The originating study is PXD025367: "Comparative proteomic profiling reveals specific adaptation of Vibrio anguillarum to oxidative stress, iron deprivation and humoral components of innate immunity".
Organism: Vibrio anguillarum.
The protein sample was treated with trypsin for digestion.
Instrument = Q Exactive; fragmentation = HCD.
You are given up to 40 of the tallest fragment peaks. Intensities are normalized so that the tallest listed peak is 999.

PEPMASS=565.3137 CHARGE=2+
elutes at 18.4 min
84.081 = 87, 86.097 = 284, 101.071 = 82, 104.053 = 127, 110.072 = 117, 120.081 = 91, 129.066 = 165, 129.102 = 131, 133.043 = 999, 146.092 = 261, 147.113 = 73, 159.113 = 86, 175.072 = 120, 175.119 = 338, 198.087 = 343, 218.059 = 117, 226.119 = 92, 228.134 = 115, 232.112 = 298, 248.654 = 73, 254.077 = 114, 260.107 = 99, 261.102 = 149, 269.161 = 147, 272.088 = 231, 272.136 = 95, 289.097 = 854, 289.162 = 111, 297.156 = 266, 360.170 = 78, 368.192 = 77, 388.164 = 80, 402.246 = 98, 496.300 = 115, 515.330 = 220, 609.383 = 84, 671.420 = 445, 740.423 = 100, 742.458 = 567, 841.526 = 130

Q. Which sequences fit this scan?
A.
#1 AGC[Carbamidomethyl]VAGVIINR [99%]

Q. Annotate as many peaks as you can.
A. [(86.097, "Imm-L/I"), (101.071, "a_2"), (129.066, "b_2"), (133.043, "Imm-C(cam)"), (175.119, "y_1"), (218.059, "int(GC[Carbamidomethyl])"), (228.134, "int(IN)"), (232.112, "int(C[Carbamidomethyl]V-CO)"), (260.107, "int(C[Carbamidomethyl]V)"), (261.102, "a_3"), (272.136, "y_2-NH3"), (289.097, "b_3"), (289.162, "y_2"), (360.170, "a_4"), (388.164, "b_4"), (402.246, "y_3"), (515.330, "y_4"), (671.420, "y_6"), (742.458, "y_7"), (841.526, "y_8")]

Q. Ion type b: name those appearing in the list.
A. b2, b3 and b4.

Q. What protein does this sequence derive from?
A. Uridine phosphorylase (DYL72_12935, A0A289GAT1), residues 212 to 222 (other genes whose proteins hold it: 2).